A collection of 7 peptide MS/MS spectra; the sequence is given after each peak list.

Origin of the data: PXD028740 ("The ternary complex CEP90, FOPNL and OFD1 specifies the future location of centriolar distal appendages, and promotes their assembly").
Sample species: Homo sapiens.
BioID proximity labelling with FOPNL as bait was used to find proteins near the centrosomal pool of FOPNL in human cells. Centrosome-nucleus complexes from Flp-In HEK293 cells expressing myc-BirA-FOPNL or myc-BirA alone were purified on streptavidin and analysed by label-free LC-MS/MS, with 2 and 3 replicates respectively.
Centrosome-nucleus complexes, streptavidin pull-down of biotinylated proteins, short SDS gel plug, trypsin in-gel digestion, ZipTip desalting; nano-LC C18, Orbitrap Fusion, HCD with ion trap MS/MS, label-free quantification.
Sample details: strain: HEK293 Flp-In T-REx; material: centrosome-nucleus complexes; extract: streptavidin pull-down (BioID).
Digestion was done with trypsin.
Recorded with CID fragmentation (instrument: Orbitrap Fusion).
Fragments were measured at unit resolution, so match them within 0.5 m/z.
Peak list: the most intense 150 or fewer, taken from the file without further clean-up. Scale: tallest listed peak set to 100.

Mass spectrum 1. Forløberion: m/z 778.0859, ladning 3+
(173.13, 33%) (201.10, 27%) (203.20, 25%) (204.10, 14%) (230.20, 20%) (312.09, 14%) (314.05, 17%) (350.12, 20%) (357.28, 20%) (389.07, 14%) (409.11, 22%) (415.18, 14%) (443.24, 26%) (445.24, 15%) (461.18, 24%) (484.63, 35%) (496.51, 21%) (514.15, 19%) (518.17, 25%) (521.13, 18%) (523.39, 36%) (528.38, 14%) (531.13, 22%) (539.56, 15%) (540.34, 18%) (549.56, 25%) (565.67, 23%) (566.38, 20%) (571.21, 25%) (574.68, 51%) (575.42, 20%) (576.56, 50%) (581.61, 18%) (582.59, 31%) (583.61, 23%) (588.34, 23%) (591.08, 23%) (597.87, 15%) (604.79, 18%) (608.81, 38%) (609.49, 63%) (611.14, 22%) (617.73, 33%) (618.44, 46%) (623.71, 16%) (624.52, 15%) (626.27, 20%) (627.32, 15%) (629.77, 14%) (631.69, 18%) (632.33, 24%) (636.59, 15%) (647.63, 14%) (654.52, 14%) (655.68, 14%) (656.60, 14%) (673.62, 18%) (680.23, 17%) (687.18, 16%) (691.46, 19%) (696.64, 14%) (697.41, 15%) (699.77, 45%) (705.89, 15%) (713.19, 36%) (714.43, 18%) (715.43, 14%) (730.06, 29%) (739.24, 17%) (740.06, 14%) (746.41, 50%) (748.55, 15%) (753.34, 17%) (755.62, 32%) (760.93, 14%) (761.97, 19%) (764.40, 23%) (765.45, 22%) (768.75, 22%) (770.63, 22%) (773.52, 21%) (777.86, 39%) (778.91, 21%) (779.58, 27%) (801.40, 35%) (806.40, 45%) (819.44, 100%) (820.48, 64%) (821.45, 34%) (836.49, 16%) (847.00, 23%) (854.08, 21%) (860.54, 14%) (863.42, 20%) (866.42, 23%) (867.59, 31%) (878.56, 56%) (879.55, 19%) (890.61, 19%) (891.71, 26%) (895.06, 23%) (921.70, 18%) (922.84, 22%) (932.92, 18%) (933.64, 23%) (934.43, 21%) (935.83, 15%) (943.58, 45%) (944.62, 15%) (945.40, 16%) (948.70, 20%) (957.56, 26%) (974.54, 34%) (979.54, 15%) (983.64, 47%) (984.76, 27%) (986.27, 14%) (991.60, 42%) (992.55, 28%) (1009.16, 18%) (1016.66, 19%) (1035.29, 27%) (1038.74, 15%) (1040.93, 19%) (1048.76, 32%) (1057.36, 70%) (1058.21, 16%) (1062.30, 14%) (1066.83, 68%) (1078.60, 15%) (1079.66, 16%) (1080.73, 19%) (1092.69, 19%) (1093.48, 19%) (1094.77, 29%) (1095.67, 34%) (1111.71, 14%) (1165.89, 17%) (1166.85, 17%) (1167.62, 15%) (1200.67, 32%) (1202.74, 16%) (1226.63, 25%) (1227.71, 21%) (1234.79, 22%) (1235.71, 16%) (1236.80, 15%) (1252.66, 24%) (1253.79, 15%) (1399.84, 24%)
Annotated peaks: y2 +LA 203.20, y3 +M[+15.9949] 350.12, y6 +TGT 609.49, y8 +PI 819.44, y20 2+ 1066.83, b2 +SL 201.10, b4 +IE 443.24, b8 878.56, b9 +L 991.60, b9 2+ 496.51, b10 +S 1078.60, b12 +SS 1252.66, b13 +F 1399.84, b15 2+ +NP 806.40, b8-H2O 860.54, a2 173.13, y8 isotope 820.48, b8 isotope 879.55, b9 isotope 992.55, b12 isotope 1253.79
Match: SLIEKPPILSSSFNPITGTM[+15.9949]LA
Confidence: 0.99
Lower-ranked matches: -
Mods: oxidation on M20; Monoisotopic mass: 2331.2396 Da; Error: -1.6 ppm

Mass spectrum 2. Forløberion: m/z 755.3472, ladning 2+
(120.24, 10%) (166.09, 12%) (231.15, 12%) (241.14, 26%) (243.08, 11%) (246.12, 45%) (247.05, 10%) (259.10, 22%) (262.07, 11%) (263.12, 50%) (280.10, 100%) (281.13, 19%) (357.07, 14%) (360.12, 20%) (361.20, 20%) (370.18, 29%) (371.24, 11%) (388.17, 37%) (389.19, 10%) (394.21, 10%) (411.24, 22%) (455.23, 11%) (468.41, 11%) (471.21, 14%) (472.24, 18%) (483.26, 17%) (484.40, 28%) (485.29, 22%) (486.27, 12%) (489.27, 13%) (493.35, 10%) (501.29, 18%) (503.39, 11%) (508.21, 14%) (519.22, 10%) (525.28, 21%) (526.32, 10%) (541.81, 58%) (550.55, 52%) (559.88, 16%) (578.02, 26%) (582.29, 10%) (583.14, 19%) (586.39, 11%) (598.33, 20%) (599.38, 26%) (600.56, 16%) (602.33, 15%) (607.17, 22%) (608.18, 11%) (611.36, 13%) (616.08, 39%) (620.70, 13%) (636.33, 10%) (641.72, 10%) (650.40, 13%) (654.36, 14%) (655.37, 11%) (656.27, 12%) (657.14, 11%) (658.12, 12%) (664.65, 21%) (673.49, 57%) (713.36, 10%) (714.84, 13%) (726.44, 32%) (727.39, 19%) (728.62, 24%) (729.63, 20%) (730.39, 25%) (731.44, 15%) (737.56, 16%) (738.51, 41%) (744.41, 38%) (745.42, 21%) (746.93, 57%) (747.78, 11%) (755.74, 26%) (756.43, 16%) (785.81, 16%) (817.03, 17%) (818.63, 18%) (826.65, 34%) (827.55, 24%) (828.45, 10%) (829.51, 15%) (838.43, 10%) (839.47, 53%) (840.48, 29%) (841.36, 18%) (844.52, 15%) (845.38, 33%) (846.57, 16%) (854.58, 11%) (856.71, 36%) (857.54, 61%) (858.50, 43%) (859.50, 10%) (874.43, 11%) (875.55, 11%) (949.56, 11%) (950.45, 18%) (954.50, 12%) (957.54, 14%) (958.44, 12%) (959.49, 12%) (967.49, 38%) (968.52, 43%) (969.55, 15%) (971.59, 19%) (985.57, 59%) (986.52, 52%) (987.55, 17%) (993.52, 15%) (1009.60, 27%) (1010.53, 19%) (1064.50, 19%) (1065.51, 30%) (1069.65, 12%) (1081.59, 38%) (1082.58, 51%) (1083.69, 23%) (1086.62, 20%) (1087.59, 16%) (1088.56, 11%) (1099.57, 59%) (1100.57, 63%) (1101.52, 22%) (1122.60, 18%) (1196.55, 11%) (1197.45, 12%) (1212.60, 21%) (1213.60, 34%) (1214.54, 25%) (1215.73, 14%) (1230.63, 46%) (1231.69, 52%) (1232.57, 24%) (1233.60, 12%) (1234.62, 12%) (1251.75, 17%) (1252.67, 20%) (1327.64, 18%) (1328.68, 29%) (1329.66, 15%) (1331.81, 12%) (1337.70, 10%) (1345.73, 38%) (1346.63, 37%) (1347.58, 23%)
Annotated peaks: y1 +F 166.09, y2 +N 280.10, y3 +M 411.24, y4 +N 525.28, y8 1009.60, y9 +L 1122.60, y10 +E 1251.75, b2 +EE 259.10, b3 +E 388.17, b4 +L 501.29, b6 +KD 744.41, b7 +I 857.54, b8 +Q 985.57, b9 +N 1099.57, b9 2+ 550.55, b10 +M 1230.63, b10 2+ 616.08, y3-NH3 394.21, y4-NH3 508.21, y5-NH3 636.33, y10-NH3 1234.62, b2-H2O 241.14, b3-H2O 370.18, b4-H2O 483.26, b5-H2O 611.36, b7-H2O 839.47, b8-H2O 967.49, b8-NH3 968.52, b9-H2O 1081.59, b9-NH3 1082.58, b10-H2O 1212.60, b10-NH3 1213.60, b11-NH3 1327.64, a2 231.15, a3 360.12, Imm-F 120.24, b3 isotope 389.19, b6 isotope 745.42, b7 isotope 858.50, b8-NH3 isotope 969.55, y8 isotope 1010.53, b9-NH3 isotope 1083.69, b10-NH3 isotope 1214.54
Match: EEELKDIQNMNF
Confidence: 0.99
Lower-ranked matches: -
Mods: none; Monoisotopic mass: 1508.6817 Da; Error: -1.2 ppm

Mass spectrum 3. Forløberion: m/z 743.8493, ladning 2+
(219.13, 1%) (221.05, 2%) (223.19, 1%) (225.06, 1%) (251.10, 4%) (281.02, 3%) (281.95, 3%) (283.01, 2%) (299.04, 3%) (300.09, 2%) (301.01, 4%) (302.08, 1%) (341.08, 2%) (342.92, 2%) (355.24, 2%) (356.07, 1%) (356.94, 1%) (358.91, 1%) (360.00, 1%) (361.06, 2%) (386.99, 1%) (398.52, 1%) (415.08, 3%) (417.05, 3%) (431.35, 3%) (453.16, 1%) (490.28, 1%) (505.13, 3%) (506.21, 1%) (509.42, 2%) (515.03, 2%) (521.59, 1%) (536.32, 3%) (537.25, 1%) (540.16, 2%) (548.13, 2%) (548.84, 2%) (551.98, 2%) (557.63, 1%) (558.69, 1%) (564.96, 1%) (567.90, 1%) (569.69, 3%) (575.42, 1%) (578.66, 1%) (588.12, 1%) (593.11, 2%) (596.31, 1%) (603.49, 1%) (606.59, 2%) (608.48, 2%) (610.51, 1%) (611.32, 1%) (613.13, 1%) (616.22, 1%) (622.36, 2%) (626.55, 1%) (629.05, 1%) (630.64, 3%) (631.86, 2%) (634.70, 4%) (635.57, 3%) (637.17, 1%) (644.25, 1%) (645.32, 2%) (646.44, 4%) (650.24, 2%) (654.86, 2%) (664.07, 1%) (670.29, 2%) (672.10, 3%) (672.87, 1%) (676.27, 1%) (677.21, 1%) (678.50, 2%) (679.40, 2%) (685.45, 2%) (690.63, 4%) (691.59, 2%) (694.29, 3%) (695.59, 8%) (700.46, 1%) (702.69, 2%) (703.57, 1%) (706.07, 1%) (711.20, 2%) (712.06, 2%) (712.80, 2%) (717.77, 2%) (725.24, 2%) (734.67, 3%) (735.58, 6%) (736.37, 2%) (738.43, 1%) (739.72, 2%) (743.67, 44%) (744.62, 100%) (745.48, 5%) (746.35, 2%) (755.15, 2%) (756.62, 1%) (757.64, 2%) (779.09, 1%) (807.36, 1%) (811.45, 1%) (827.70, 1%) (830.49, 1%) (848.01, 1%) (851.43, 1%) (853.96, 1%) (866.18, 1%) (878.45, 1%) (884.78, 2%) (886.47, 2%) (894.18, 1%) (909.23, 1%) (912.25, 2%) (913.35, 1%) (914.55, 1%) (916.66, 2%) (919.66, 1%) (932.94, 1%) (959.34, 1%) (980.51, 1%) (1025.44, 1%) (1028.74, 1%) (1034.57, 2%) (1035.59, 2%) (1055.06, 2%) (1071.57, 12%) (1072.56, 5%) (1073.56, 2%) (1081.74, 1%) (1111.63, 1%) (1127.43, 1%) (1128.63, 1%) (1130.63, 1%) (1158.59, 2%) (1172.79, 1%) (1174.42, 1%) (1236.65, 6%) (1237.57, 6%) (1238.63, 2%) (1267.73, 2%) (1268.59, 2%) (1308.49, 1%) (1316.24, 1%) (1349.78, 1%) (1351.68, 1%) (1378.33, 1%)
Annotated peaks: y4 575.42, y5 +D 690.63, y8 +SQE 1034.57, y10 +SD 1236.65, y11 +L 1349.78, b2 +HL 251.10, b4 +SD 453.16, b9 1025.44, a2 223.19
Match: HLSDSQEDITWR
Confidence: 0.99
Lower-ranked matches: -
Mods: none; Monoisotopic mass: 1485.6848 Da; Error: -0.5 ppm

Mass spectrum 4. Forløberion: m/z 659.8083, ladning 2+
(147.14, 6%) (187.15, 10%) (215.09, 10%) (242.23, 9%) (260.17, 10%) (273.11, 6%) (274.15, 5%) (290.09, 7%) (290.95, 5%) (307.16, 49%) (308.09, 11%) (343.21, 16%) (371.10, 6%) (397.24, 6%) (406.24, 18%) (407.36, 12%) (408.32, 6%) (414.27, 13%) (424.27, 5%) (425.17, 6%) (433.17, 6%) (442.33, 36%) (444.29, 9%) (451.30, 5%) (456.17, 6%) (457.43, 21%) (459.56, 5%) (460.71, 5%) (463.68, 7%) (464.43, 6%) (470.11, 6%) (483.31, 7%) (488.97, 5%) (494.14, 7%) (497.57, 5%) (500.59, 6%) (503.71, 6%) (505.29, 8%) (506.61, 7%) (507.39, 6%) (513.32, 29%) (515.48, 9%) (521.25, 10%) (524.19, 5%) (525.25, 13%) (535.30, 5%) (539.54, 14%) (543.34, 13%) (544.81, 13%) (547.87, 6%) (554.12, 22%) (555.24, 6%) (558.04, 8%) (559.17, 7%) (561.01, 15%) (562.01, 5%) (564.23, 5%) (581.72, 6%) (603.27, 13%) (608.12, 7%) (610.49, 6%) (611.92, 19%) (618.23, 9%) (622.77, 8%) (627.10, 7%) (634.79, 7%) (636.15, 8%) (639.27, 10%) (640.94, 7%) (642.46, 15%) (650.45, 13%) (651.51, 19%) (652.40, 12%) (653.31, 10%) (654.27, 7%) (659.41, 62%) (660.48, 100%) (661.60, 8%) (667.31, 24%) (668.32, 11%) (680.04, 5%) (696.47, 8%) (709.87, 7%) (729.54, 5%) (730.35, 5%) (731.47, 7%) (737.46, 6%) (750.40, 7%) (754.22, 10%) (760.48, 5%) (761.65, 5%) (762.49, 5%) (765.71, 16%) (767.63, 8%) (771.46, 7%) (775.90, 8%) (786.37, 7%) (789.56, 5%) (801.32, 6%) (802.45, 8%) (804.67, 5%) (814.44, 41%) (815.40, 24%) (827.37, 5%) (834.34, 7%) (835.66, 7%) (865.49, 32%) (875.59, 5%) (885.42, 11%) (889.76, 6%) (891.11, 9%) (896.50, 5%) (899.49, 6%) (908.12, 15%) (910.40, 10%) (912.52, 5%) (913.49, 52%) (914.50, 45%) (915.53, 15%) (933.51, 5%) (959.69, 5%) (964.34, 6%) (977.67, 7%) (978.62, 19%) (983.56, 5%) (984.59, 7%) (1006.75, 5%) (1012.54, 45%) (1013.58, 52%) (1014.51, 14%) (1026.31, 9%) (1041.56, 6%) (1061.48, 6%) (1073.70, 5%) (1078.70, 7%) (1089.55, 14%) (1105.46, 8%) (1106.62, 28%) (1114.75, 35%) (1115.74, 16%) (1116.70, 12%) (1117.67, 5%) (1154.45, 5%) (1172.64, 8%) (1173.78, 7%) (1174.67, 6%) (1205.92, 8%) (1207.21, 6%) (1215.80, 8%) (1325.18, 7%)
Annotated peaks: y1 +Q 147.14, y2 +C[+57.0215] 307.16, y3 +V 406.24, y4 +V 505.29, y5 +F 652.40, b4 425.17, b5 +E 554.12, b6 +I 667.31, b7 +F 814.44, b8 +V 913.49, b8 2+ 457.43, b9 +V 1012.54, b10 +C[+57.0215] 1172.64, y2-NH3 290.09, a4 397.24, b5 isotope 555.24, b6 isotope 668.32, b7 isotope 815.40, b10 isotope 1173.78
Match: HESAEIFVVC[+57.0215]Q
Confidence: 0.99
Lower-ranked matches: -
Mods: carbamidomethylation on C10; Monoisotopic mass: 1317.6023 Da; Error: -0.2 ppm

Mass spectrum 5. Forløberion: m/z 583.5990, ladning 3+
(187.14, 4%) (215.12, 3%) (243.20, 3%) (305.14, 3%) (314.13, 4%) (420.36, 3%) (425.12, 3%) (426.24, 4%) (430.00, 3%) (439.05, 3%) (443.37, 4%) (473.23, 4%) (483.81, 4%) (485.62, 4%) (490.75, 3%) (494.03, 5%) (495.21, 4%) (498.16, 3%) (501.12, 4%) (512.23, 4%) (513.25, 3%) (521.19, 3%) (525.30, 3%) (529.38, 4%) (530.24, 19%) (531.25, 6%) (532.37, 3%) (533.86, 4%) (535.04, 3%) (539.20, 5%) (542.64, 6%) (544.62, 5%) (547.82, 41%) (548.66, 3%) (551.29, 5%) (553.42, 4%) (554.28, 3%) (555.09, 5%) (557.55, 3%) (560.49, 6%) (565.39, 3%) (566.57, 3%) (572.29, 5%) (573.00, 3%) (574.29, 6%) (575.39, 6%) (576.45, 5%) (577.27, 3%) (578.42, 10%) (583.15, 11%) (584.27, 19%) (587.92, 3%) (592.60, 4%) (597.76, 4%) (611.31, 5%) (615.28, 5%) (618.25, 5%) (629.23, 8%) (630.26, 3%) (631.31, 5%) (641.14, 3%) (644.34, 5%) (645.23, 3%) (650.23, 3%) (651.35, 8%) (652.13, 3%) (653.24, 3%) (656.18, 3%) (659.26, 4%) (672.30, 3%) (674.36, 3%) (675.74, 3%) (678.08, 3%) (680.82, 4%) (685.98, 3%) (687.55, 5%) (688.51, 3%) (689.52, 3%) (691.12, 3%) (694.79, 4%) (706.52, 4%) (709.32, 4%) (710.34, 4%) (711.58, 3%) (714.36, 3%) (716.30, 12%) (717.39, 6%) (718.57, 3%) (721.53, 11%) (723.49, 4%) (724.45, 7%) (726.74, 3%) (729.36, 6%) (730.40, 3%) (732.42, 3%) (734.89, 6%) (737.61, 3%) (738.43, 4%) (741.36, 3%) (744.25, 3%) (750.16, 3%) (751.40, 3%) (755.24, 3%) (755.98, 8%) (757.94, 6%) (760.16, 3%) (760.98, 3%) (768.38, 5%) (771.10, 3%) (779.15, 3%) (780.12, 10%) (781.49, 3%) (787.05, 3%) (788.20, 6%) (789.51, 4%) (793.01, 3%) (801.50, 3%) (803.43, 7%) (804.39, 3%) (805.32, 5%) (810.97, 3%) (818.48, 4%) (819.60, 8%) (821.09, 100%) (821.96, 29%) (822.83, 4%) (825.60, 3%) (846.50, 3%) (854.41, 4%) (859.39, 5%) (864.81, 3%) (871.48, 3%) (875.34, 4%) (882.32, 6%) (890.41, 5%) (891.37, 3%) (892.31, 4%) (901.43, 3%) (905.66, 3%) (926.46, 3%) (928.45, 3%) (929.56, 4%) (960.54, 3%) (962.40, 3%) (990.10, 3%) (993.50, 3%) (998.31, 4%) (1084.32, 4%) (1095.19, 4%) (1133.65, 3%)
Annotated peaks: y5 530.24, y6 +V 629.23, y7 +S 716.30, y8 +S 803.43, y9 +S 890.41, b2 +VD 215.12, b3 +V 314.13, b5 +EE 572.29, b6 +S 659.26, b8 +EA 859.39, y5 isotope 531.25, y6 isotope 630.26, y7 isotope 717.39, y8 isotope 804.39, y9 isotope 891.37
Match: VDVEESEASSSVSISHS
Confidence: 0.99
Lower-ranked matches: -
Mods: none; Monoisotopic mass: 1747.7748 Da; Error: +0.2 ppm

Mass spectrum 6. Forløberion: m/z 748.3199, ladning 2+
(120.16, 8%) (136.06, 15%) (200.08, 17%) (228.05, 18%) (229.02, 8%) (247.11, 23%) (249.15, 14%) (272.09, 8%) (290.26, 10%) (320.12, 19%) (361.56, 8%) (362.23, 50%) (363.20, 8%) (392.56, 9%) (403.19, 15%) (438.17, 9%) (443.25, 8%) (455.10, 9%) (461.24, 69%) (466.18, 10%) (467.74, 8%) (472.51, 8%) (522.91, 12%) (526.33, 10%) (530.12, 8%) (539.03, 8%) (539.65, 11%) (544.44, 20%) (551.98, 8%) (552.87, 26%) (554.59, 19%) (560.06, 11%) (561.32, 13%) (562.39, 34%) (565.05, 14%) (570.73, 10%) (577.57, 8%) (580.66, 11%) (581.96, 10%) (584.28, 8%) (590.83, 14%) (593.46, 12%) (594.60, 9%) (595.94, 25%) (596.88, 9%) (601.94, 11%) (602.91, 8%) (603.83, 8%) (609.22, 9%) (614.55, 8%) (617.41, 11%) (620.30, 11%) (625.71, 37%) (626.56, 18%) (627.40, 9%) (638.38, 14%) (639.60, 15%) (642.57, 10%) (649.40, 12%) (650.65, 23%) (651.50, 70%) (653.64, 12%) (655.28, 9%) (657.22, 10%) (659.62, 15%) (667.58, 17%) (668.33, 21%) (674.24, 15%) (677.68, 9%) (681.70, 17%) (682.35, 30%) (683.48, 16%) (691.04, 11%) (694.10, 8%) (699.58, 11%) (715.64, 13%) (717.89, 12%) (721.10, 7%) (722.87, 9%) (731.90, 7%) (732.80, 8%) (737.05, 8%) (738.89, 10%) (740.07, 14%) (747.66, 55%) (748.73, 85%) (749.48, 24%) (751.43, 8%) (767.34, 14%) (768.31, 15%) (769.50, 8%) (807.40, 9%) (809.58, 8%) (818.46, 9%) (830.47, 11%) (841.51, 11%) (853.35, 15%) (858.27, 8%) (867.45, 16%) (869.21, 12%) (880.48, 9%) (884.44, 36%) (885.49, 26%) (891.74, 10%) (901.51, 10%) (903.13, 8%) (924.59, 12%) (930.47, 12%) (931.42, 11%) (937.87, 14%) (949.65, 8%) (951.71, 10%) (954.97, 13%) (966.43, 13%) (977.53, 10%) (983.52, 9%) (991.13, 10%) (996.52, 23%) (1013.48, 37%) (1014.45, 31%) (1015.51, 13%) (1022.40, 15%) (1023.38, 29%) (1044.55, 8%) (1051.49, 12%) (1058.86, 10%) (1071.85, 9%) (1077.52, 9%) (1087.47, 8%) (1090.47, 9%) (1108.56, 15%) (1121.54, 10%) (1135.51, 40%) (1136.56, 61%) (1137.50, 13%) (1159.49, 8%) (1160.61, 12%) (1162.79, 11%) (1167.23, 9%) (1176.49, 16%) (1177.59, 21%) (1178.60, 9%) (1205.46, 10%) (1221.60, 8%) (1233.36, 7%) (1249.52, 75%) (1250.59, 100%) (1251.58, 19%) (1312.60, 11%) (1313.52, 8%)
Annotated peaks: y2 +ID 247.11, y6 668.33, y8 +SE 884.44, y9 +E 1013.48, y10 +Y 1176.49, b3 +GDF 320.12, b9 1022.40, b10 +I 1135.51, b11 +N 1249.52, y8-NH3 867.45, y10-NH3 1159.49, a5 584.28, a11 1221.60, Imm-F 120.16, Imm-Y 136.06
Match: GDFYESEHGINID
Confidence: 0.99
Lower-ranked matches: -
Mods: none; Monoisotopic mass: 1494.6263 Da; Error: -0.7 ppm

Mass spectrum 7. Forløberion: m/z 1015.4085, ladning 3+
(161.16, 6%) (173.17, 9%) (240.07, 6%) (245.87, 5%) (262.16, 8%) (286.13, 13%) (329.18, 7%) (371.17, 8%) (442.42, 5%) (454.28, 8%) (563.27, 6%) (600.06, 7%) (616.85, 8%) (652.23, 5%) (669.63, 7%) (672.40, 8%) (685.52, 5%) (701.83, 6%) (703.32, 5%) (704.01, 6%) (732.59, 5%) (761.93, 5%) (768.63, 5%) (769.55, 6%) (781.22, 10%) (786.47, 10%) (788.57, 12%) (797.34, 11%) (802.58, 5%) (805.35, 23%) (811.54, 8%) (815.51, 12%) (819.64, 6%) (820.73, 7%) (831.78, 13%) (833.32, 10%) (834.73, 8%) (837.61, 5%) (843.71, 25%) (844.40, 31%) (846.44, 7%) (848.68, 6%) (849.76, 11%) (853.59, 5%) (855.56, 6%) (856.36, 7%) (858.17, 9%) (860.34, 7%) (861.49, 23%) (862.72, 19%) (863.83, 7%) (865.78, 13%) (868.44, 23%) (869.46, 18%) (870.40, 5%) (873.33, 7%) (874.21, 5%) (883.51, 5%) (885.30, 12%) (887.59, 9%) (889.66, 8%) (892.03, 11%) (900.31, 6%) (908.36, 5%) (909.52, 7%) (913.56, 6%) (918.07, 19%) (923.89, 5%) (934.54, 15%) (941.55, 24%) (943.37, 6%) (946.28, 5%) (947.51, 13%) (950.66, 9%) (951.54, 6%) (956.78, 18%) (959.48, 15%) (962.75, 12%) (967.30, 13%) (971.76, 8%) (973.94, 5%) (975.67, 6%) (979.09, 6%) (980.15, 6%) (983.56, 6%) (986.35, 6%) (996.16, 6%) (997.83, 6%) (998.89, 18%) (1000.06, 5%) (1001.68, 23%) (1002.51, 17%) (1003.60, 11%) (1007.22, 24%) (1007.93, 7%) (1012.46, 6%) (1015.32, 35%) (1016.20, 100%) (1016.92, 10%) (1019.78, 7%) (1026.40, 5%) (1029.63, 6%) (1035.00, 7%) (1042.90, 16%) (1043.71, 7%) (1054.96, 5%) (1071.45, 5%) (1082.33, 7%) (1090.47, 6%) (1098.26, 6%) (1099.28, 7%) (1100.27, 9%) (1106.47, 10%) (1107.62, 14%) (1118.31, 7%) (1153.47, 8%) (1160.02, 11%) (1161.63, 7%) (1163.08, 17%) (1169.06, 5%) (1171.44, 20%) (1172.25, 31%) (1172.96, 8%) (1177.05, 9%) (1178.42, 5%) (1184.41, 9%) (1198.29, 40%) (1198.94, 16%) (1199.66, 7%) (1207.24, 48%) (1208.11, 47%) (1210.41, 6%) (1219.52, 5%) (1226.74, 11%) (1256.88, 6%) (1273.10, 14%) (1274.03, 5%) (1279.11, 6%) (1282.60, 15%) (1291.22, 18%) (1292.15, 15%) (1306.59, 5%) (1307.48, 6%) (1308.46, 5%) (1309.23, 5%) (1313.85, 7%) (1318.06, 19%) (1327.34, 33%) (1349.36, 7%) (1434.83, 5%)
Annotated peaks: y2 +AA 161.16, y3 +T 262.16, y8 703.32, b3 +AEK 329.18, b6 +PMD 672.40, b7 +N 786.47, b8 +S 873.33, b18 2+ 941.55, b19 2+ +D 998.89, b20 2+ +S 1042.90, b22 2+ +EE 1171.44, b23 2+ +A 1207.24, b25 2+ +PA 1291.22, b8-NH3 856.36, b10-H2O 1071.45, a2 173.17
Match: AEKPMDNSESSEESSDSADSEEAPAAMTAA
Confidence: 0.99
Lower-ranked matches: -
Mods: none; Monoisotopic mass: 3043.2030 Da; Error: +0.2 ppm